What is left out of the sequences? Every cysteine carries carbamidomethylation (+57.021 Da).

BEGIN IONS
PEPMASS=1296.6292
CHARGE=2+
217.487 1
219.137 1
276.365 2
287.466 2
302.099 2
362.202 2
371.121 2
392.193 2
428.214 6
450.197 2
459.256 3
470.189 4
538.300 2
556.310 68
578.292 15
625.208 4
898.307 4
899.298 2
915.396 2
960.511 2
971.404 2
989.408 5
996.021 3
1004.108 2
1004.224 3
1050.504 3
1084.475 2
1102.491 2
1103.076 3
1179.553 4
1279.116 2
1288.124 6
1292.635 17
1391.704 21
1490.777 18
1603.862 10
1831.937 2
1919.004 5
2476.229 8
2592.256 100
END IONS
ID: DGESVDASDLLVVLEEETLPPSQK with a sodium ion in place of a proton (+21.982 Da); the site is not settled
How sure: probable
Organism: Saccharomyces cerevisiae
Measured neutral mass: 2591.244 Da
Peak annotations: 2592.26 = p; 556.31 = y5; 1391.70 = y12; 1490.78 = y13; 1292.64 = y11; 1603.86 = y14; 1288.12 = p-17^2; 1919.00 = y17; 989.41 = b10; 1179.55 = y10; 470.19 = b5-18; 1050.50 = y9; 459.26 = y4; 371.12 = b4-18; 302.10 = b3; 538.30 = y5-18; 1102.49 = b11; 1084.48 = b11-18; 971.40 = b10-18; 362.20 = y3

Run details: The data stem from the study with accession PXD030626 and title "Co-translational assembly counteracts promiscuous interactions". The analysed material came from Saccharomyces cerevisiae. The sample: material: affinity pull-down eluate. enzyme=trypsin. The measurements were made on Orbitrap Fusion Lumos. Multiply charged fragments may be listed at their singly charged m/z, since the data were charge-deconvoluted.